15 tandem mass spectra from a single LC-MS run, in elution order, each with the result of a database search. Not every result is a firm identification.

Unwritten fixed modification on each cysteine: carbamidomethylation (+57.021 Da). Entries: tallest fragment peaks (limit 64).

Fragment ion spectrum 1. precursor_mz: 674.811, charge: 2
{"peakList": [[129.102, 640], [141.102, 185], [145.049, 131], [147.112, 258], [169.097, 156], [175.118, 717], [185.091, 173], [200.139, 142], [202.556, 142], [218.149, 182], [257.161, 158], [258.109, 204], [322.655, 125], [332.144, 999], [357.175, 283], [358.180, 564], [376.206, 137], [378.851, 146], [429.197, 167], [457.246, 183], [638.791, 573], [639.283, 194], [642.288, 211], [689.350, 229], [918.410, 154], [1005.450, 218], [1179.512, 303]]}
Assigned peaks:
| m/z | ion |
|---|---|
| 175.118 | y1 |
| 689.350 | y6 |
| 918.410 | y9 |
| 1005.450 | y10 |
| 1179.512 | y12 |
| 638.791 | y13++ |
| 169.097 | b2 |
| 141.102 | a2 |
Sequence: APSSSGGDDSQALR via the M+1 peak (prob. 90%)
Backbone bonds with an ion: 6 of 13 | Neutral mass: 1347.607 Da (M+1 peak) | Residues the ladder does not order: G6-D8, D9-L13

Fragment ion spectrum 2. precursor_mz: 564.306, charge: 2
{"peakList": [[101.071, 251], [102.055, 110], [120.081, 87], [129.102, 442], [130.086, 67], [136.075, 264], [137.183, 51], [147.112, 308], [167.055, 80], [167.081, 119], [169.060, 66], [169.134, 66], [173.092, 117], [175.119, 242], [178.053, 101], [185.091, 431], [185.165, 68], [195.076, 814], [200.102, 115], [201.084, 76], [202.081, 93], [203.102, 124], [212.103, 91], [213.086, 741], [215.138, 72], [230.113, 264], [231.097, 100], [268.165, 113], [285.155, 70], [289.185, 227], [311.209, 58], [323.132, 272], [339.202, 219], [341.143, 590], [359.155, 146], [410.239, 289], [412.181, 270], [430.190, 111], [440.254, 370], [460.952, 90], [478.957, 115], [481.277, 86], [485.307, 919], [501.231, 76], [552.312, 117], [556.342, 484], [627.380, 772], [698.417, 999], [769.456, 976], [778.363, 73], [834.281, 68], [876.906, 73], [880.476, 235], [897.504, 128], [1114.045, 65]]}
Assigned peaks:
| m/z | ion |
|---|---|
| 147.112 | y1 |
| 289.185 | y3 |
| 485.307 | y5 |
| 556.342 | y6 |
| 627.380 | y7 |
| 698.417 | y8 |
| 769.456 | y9 |
| 897.504 | y10 |
| 231.097 | b2 |
| 359.155 | b3 |
| 430.190 | b4 |
| 501.231 | b5 |
| 129.102 | y1-H2O |
| 130.086 | y1-NH3 |
| 213.086 | b2-H2O |
| 341.143 | b3-H2O |
| 412.181 | b4-H2O |
| 102.055 | a1 |
| 203.102 | a2 |
| 200.102 | internal QA |
| 212.103 | internal TQ-H2O |
| 230.113 | internal TQ |
| 268.165 | internal APV |
| 285.155 | internal AAAA |
| 339.202 | internal AAPV |
| 101.071 | Imm-Q |
Sequence: (+42.01)-STQAAAAPVAAK (prob. 80%); another sequence or form (prob. 20%)
Neutral mass: 1126.597 Da

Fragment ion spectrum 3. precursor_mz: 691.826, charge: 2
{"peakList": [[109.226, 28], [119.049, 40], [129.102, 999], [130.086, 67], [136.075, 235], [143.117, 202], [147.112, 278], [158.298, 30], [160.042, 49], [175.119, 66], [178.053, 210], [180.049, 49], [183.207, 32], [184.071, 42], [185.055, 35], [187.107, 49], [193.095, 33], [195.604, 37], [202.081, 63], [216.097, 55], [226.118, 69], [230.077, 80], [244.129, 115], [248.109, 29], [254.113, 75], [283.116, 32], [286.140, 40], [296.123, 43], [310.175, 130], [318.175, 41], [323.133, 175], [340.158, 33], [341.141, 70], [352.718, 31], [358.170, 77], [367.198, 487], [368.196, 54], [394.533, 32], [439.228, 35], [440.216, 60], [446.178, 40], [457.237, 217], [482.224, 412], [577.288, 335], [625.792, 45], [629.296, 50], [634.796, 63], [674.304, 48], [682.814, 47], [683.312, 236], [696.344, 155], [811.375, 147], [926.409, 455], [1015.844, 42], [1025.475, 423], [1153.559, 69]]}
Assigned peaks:
| m/z | ion |
|---|---|
| 147.112 | y1 |
| 310.175 | y2 |
| 367.198 | y3 |
| 482.224 | y4 |
| 696.344 | y6 |
| 811.375 | y7 |
| 926.409 | y8 |
| 1025.475 | y9 |
| 1153.559 | y10 |
| 577.288 | y10++ |
| 634.796 | y11++ |
| 230.077 | b2 |
| 358.170 | b3 |
| 457.237 | b4 |
| 129.102 | y1-H2O |
| 130.086 | y1-NH3 |
| 625.792 | y11-H2O++ |
| 340.158 | b3-H2O |
| 341.141 | b3-NH3 |
| 439.228 | b4-H2O |
| 440.216 | b4-NH3 |
| 202.081 | a2 |
| 682.814 | precursor-H2O++ |
| 683.312 | precursor-NH3++ |
| 244.129 | internal DK |
| 286.140 | internal LN(+0.98)G |
| 136.075 | Imm-Y |
Sequence: NDKVDDTLN(+0.98)GYK (prob. 99%)
Backbone bonds with an ion: 10 of 11 | Neutral mass: 1381.637 Da | Residues the ladder does not order: T7-L8

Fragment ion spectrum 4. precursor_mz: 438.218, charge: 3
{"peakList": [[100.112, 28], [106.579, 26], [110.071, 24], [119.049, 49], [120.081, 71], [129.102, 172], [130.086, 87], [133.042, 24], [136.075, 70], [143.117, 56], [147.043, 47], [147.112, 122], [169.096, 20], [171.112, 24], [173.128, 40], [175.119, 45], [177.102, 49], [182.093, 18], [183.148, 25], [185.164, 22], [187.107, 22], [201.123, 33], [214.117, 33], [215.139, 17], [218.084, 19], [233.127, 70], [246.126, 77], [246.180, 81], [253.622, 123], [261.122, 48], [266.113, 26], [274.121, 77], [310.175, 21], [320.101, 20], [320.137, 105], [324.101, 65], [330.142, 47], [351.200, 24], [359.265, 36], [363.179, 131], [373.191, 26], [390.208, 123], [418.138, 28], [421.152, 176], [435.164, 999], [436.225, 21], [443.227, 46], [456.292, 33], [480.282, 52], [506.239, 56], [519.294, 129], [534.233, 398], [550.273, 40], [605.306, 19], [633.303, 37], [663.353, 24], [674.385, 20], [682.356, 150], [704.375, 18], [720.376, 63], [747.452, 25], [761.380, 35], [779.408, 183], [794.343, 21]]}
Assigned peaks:
| m/z | ion |
|---|---|
| 147.112 | y1 |
| 246.180 | y2 |
| 359.265 | y3 |
| 519.294 | y4 |
| 682.356 | y5 |
| 779.408 | y6 |
| 390.208 | y6++ |
| 320.137 | b2 |
| 435.164 | b3 |
| 218.084 | b3++ |
| 534.233 | b4 |
| 794.343 | b6 |
| 129.102 | y1-H2O |
| 130.086 | y1-NH3 |
| 418.138 | b3-NH3 |
| 506.239 | a4 |
| 233.127 | internal PY-CO |
| 246.126 | internal CI-CO |
| 261.122 | internal PY |
| 274.121 | internal CI |
| 324.101 | internal YC |
| 373.191 | internal CIV |
| 421.152 | internal PYC |
| 633.303 | internal PYCIV |
| 133.042 | Imm-C(cam) |
| 136.075 | Imm-Y |
Sequence: RM(+31.99)DVPYCIVK (prob. 85%); another sequence or form (prob. 15%)
Backbone bonds with an ion: 8 of 9 | Neutral mass: 1311.632 Da | Residues the ladder does not order: R1-M2

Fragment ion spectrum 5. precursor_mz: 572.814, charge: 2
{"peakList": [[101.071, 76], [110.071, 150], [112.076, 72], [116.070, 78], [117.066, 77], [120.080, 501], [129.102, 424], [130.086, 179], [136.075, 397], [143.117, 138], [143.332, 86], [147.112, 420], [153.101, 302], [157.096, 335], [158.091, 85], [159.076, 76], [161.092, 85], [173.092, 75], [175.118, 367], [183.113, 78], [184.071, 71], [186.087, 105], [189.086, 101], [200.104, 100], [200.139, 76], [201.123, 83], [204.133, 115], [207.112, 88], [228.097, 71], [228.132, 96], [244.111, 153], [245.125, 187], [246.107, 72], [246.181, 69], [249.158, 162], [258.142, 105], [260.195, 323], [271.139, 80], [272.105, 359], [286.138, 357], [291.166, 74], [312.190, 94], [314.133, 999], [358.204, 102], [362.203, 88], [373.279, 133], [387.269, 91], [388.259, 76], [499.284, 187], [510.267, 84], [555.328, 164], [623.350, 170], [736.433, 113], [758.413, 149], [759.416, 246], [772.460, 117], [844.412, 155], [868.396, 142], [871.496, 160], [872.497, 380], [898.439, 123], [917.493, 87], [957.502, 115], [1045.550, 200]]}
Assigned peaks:
| m/z | ion |
|---|---|
| 147.112 | y1 |
| 388.259 | y3 |
| 917.493 | y8 |
| 1045.550 | y10 |
| 157.096 | b2 |
| 228.132 | b3 |
| 130.086 | y1-NH3 |
| 258.142 | y2-NH3 |
| 129.102 | a2 |
| 200.139 | a3 |
| 101.071 | Imm-Q |
Sequence: VGAS(+27.99)EATLLQK (prob. 65%); VGASEAT(+27.99)LLQK (prob. 20%); another sequence or form (prob. 15%)
Localization is not certain.
Neutral mass: 1143.613 Da

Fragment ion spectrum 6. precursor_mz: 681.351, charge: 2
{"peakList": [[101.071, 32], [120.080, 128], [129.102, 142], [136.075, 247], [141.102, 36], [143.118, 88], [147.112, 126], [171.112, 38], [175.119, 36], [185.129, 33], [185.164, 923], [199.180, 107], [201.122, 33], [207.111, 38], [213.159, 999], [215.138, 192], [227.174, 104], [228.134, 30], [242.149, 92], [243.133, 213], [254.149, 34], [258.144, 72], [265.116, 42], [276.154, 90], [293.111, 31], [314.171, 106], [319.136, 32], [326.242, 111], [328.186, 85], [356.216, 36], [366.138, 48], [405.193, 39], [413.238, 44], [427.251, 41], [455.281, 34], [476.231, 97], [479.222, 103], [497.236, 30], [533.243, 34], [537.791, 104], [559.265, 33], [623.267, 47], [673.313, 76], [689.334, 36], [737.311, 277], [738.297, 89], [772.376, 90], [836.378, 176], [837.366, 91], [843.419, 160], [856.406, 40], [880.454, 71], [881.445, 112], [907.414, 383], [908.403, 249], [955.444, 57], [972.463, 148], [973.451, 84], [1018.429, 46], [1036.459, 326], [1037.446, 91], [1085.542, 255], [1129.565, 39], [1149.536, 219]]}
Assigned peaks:
| m/z | ion |
|---|---|
| 147.112 | y1 |
| 276.154 | y2 |
| 405.193 | y3 |
| 476.231 | y4 |
| 623.267 | y5 |
| 737.311 | y6 |
| 836.378 | y7 |
| 907.414 | y8 |
| 1036.459 | y9 |
| 1149.536 | y10 |
| 213.159 | b2 |
| 326.242 | b3 |
| 455.281 | b4 |
| 129.102 | y1-H2O |
| 258.144 | y2-H2O |
| 559.265 | y5-CH4SO |
| 673.313 | y6-CH4SO |
| 772.376 | y7-CH4SO |
| 843.419 | y8-CH4SO |
| 972.463 | y9-CH4SO |
| 1085.542 | y10-CH4SO |
| 185.164 | a2 |
| 143.118 | internal AV-CO |
| 171.112 | internal AV |
| 199.180 | internal LL-CO |
| 215.138 | internal LQ(+0.98)-CO |
| 227.174 | internal LL |
| 243.133 | internal LQ(+0.98) |
| 314.171 | internal LQ(+0.98)A |
| 356.216 | internal LLQ(+0.98) |
| 413.238 | internal LQ(+0.98)AV |
| 427.251 | internal LLQ(+0.98)A |
Sequence: VLLQ(+0.98)AVNM(+15.99)AEEK (prob. 99%)
Backbone bonds with an ion: 10 of 11 | Neutral mass: 1360.687 Da | Residues the ladder does not order: V1-L2

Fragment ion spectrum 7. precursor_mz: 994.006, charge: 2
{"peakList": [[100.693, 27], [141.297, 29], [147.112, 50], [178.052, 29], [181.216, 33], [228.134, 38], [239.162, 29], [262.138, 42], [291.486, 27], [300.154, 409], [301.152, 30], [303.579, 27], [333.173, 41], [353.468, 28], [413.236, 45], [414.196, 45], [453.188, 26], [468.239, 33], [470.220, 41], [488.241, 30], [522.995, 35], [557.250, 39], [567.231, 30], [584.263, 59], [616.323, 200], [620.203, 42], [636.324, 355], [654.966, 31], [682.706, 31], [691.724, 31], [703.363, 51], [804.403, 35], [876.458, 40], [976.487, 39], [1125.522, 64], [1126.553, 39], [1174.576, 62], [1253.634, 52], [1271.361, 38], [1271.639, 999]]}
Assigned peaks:
| m/z | ion |
|---|---|
| 147.112 | y1 |
| 262.138 | y2 |
| 333.173 | y3 |
| 616.323 | y6 |
| 703.363 | y7 |
| 804.403 | y8 |
| 976.487 | y10 |
| 1174.576 | y12 |
| 1271.639 | y13 |
| 636.324 | y13++ |
| 300.154 | b3 |
| 413.236 | b4 |
| 1253.634 | y13-H2O |
| 228.134 | internal IN |
| 468.239 | internal PPTTA |
| 470.220 | internal PSVAD |
Sequence: ADIINSTPPTTATSPSVADK via the M+1 peak (prob. 99%)
Backbone bonds with an ion: 11 of 19 | Neutral mass: 1985.997 Da (M+1 peak) | Residues the ladder does not order: A1-I3, N5-T7, P9-T10, T11-A12, P15-V17

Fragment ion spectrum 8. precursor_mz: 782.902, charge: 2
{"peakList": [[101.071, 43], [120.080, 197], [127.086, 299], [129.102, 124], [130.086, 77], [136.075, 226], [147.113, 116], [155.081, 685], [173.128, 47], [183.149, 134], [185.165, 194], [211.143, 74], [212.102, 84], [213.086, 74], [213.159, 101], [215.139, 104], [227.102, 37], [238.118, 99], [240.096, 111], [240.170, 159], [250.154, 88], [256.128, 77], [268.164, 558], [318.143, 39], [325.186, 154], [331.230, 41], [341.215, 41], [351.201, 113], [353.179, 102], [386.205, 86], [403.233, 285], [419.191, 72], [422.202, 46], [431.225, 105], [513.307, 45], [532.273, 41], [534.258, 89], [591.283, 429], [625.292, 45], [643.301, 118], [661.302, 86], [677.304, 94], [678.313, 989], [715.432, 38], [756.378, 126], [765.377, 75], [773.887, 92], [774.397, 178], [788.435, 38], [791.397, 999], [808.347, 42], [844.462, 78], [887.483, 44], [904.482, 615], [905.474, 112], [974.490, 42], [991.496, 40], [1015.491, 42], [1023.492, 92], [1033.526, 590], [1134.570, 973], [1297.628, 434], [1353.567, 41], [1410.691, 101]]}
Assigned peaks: -
Sequence: no reliable match
Neutral mass: 1563.789 Da

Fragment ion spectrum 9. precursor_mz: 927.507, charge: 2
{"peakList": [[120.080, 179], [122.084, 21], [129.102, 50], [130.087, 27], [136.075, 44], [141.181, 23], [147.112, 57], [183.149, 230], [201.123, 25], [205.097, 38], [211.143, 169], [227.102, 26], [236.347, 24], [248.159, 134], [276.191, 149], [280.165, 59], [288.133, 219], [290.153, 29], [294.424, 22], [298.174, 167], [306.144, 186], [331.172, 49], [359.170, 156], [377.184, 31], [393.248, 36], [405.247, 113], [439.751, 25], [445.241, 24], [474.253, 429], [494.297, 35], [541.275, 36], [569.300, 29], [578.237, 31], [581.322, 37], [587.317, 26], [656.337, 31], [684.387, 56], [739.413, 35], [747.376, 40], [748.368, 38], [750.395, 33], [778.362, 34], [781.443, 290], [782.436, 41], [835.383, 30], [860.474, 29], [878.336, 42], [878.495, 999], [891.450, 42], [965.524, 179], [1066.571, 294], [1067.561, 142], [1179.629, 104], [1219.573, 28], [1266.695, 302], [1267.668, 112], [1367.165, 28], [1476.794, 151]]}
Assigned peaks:
| m/z | ion |
|---|---|
| 147.112 | y1 |
| 248.159 | y2 |
| 474.253 | y4 |
| 684.387 | y6 |
| 781.443 | y7 |
| 878.495 | y8 |
| 965.524 | y9 |
| 1066.571 | y10 |
| 205.097 | b2 |
| 306.144 | b3 |
| 377.184 | b4 |
| 587.317 | b6 |
| 1476.794 | b15 |
| 129.102 | y1-H2O |
| 130.087 | y1-NH3 |
| 860.474 | y8-H2O |
| 581.322 | y11-H2O++ |
| 288.133 | b3-H2O |
| 359.170 | b4-H2O |
| 569.300 | b6-H2O |
| 656.337 | b7-H2O |
| 183.149 | internal PI-CO |
| 201.123 | internal IS |
| 211.143 | internal PI |
| 227.102 | internal PE |
| 280.165 | internal PIS-H2O |
| 298.174 | internal PIS |
| 405.247 | internal PPPL |
| 120.080 | Imm-F |
Sequence: FGTAPISITSPPPLPETK via the M+1 peak (prob. 99%)
Backbone bonds with an ion: 13 of 17 | Neutral mass: 1852.999 Da (M+1 peak) | Residues the ladder does not order: F1-G2, P5-I6, S7-I8, P13-L14

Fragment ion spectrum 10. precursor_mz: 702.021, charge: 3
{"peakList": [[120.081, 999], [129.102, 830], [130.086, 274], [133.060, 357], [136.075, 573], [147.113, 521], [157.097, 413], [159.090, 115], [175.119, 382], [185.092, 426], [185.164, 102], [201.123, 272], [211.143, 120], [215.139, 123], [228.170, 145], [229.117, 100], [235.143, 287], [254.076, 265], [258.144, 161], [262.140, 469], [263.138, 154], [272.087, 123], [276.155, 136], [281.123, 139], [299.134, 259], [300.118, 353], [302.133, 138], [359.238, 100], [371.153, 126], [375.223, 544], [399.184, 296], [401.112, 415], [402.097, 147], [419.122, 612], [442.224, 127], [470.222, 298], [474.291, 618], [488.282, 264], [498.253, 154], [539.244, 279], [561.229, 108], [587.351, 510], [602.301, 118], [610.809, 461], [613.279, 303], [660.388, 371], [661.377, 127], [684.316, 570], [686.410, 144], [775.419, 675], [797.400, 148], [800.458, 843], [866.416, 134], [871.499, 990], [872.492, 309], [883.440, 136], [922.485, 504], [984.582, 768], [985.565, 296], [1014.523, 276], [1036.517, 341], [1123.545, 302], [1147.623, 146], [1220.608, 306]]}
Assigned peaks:
| m/z | ion |
|---|---|
| 147.113 | y1 |
| 262.140 | y2 |
| 375.223 | y3 |
| 474.291 | y4 |
| 660.388 | y6 |
| 775.419 | y7 |
| 922.485 | y8 |
| 1036.517 | y9 |
| 1123.545 | y10 |
| 1220.608 | y11 |
| 610.809 | y11++ |
| 371.153 | b4 |
| 470.222 | b5 |
| 684.316 | b7 |
| 797.400 | b8 |
| 129.102 | y1-H2O |
| 130.086 | y1-NH3 |
| 602.301 | y11-NH3++ |
| 866.416 | b9-H2O |
| 281.123 | internal PSN-H2O |
| 299.134 | internal PSN |
| 300.118 | internal PSN(+0.98) |
| 302.133 | internal SN(+0.98)V |
| 399.184 | internal PSN(+0.98)V |
| 498.253 | internal PSN(+0.98)VV |
| 561.229 | internal PSNFD |
| 613.279 | internal PSN(+0.98)VVD |
| 120.081 | Imm-F |
Sequence: APSN(+0.98)VVDLSPSNFDSVVLDK (prob. 95%)
Backbone bonds with an ion: 14 of 19 | Neutral mass: 2103.041 Da | Residues the ladder does not order: A1-N4, V6-D7, S15-V16

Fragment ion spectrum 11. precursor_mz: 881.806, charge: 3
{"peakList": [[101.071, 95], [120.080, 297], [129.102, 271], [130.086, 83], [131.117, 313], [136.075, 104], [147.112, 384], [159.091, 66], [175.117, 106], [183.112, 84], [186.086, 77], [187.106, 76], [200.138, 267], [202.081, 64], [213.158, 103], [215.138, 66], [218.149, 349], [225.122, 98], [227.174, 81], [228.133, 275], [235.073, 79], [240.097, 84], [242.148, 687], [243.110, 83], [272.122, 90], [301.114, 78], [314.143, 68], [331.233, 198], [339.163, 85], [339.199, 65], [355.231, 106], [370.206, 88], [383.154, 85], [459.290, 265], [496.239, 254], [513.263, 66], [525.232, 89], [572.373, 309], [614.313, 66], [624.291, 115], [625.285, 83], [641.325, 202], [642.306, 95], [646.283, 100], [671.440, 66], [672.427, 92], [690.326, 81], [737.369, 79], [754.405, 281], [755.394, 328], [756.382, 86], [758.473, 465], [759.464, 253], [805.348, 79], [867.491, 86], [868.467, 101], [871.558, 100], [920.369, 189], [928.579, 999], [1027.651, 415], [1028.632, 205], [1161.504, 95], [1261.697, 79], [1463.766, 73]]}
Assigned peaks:
| m/z | ion |
|---|---|
| 147.112 | y1 |
| 218.149 | y2 |
| 331.233 | y3 |
| 459.290 | y4 |
| 572.373 | y5 |
| 671.440 | y6 |
| 758.473 | y7 |
| 871.558 | y8 |
| 928.579 | y9 |
| 1027.651 | y10 |
| 1463.766 | y14 |
| 242.148 | b2 |
| 370.206 | b3 |
| 641.325 | b6 |
| 754.405 | b7 |
| 867.491 | b8 |
| 129.102 | y1-H2O |
| 130.086 | y1-NH3 |
| 200.138 | y2-H2O |
| 225.122 | b2-NH3 |
| 525.232 | b5-NH3 |
| 624.291 | b6-NH3 |
| 186.086 | internal QG |
| 187.106 | internal SV |
| 213.158 | internal VI |
| 227.174 | internal II |
| 235.073 | internal SM(+15.99) |
| 272.122 | internal GDV |
| 301.114 | internal QGD |
| 314.143 | internal QQG |
| 355.231 | internal IIQ |
| 101.071 | Imm-Q |
Sequence: LQQGDVIIQNASN(+0.98)SM(+15.99)VGLSVIQLAK (prob. 75%); LQQGDVIIQN(+0.98)ASNSM(+15.99)VGLSVIQLAK (prob. 10%); another sequence or form (prob. 15%)
Neutral mass: 2642.396 Da

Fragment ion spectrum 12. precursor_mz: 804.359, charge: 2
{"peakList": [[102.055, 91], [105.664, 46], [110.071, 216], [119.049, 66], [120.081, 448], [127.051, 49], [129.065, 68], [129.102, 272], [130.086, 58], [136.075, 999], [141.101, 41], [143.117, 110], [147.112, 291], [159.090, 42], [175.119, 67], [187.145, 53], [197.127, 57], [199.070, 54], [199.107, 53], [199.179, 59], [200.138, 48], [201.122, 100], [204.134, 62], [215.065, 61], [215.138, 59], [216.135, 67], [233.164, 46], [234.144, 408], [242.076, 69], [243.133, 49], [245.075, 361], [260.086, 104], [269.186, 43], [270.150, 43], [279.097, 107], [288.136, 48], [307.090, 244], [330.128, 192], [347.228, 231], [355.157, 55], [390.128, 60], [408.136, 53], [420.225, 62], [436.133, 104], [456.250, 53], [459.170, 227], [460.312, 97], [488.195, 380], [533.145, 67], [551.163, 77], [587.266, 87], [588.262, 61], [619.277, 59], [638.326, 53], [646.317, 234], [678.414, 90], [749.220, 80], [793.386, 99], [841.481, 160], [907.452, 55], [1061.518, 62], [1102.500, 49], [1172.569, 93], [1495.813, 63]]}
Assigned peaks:
| m/z | ion |
|---|---|
| 147.112 | y1 |
| 234.144 | y2 |
| 347.228 | y3 |
| 460.312 | y4 |
| 678.414 | y6 |
| 841.481 | y7 |
| 1172.569 | y10 |
| 307.090 | b2 |
| 436.133 | b3 |
| 551.163 | b4 |
| 129.102 | y1-H2O |
| 130.086 | y1-NH3 |
| 216.135 | y2-H2O |
| 456.250 | y8-NH3++ |
| 533.145 | b4-H2O |
| 749.220 | b6-H2O |
| 279.097 | a2 |
| 408.136 | a3 |
| 201.122 | internal IS |
| 245.075 | internal ED |
| 102.055 | Imm-E |
| 120.081 | Imm-F |
| 136.075 | Imm-Y |
Sequence: (+27.99)-DYEDESYAFLISK (prob. 85%); another sequence or form (prob. 15%)
Backbone bonds with an ion: 9 of 12 | Neutral mass: 1606.703 Da | Residues the ladder does not order: D1-Y2, E5-S6, A8-F9

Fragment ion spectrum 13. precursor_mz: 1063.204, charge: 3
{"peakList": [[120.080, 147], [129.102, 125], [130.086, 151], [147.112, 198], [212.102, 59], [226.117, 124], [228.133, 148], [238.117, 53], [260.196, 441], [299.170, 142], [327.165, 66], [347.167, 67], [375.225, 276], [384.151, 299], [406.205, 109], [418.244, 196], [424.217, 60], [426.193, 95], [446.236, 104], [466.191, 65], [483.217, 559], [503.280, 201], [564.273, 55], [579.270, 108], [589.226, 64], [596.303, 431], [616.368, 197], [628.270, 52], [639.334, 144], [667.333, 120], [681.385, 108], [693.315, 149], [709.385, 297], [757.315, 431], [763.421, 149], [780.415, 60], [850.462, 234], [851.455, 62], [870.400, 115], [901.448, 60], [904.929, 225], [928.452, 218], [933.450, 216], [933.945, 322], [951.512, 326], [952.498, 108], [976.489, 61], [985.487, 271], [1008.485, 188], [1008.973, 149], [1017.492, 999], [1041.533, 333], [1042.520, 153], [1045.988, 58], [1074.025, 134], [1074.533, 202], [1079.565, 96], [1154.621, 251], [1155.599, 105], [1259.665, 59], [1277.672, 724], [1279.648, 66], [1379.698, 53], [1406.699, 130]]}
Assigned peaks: -
Sequence: no confident match
Neutral mass: 3186.590 Da

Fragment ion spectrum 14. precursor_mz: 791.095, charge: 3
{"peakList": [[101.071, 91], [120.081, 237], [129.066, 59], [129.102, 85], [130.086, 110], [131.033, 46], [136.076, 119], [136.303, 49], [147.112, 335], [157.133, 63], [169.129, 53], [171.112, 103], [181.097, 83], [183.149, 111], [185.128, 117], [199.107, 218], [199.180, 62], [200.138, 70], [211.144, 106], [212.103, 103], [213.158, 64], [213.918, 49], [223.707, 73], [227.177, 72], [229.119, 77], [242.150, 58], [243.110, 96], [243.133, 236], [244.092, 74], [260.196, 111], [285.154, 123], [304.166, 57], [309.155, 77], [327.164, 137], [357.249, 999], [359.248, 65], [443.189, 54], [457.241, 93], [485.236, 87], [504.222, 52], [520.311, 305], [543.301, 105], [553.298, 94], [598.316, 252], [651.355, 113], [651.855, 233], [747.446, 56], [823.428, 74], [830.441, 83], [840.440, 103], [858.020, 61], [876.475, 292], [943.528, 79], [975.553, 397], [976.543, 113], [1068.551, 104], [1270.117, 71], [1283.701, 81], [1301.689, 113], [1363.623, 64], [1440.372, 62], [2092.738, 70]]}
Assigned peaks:
| m/z | ion |
|---|---|
| 147.112 | y1 |
| 260.196 | y2 |
| 357.249 | y3 |
| 520.311 | y4 |
| 747.446 | y6 |
| 876.475 | y7 |
| 975.553 | y8 |
| 1301.689 | y11 |
| 651.355 | y11++ |
| 185.128 | b2 |
| 485.236 | b5 |
| 598.316 | b6 |
| 840.440 | b8 |
| 1068.551 | b10 |
| 129.102 | y1-H2O |
| 130.086 | y1-NH3 |
| 543.301 | y9-H2O++ |
| 1283.701 | y11-H2O |
| 823.428 | b8-NH3 |
| 157.133 | a2 |
| 457.241 | a5 |
| 171.112 | internal GI |
| 181.097 | internal PT-H2O |
| 183.149 | internal PI-CO |
| 199.107 | internal PT |
| 199.180 | internal IL-CO |
| 211.144 | internal PI |
| 227.177 | internal IL |
| 229.119 | internal LD |
| 243.133 | internal LE |
| 244.092 | internal EN |
| 285.154 | internal NGI |
| 309.155 | internal PTQ-H2O |
| 327.164 | internal PTQ |
| 101.071 | Imm-Q |
| 136.076 | Imm-Y |
| 651.855 | y11++ M+1 |
Sequence: LAENGILELDPTQVENIYPIK via the M+2 peak (prob. 99%)
Backbone bonds with an ion: 12 of 20 | Neutral mass: 2370.263 Da (M+2 peak) | Residues the ladder does not order: L1-A2, E3-G5, L7-E8, L9-D10, P11-Q13, N16-I17

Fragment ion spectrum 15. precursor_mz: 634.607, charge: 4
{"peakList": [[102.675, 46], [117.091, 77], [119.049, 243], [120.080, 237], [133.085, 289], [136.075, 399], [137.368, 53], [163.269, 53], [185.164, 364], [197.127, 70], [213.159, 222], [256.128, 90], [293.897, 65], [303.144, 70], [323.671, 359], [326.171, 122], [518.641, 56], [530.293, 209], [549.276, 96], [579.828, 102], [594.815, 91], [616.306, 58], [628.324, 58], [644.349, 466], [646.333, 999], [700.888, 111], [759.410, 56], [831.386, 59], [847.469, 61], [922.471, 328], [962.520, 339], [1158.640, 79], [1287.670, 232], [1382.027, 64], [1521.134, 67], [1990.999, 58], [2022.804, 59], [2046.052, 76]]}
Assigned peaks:
| m/z | ion |
|---|---|
| 549.276 | y4 |
| 646.333 | y5 |
| 323.671 | y5++ |
| 759.410 | y6 |
| 922.471 | y7 |
| 213.159 | b2 |
| 962.520 | b9 |
| 530.293 | b10++ |
| 1158.640 | b11 |
| 579.828 | b11++ |
| 1287.670 | b12 |
| 644.349 | b12++ |
| 700.888 | b13++ |
| 628.324 | y5-H2O |
| 185.164 | a2 |
| 197.127 | internal PV |
| 326.171 | internal PVE |
| 136.075 | Imm-Y |
Sequence: LVVIAHDVDPVELVLYLPTLCR via the M+1 peak (prob. 90%)
Backbone bonds with an ion: 10 of 21 | Neutral mass: 2534.399 Da (M+1 peak) | Residues the ladder does not order: L1-V2, V3-D9, V14-L15, T19-R22

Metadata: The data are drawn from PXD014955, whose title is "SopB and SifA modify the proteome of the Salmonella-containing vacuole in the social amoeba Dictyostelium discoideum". Species in the dataset: Dictyostelium discoideum and Salmonella enterica subsp. enterica serovar Typhimurium str. 14028S. The study asks how the Salmonella Typhimurium effectors SopB and SifA remodel the Salmonella-containing vacuole in the amoeba Dictyostelium discoideum. Fractions enriched in the vacuoles were isolated from amoebae infected with wild-type, sopB or sifA bacteria and analysed by gel-fractionated shotgun proteomics. Sample conditions: fraction: gel slice 7. Digestion: trypsin. Acquisition details: instrument Q Exactive, fragmentation HCD.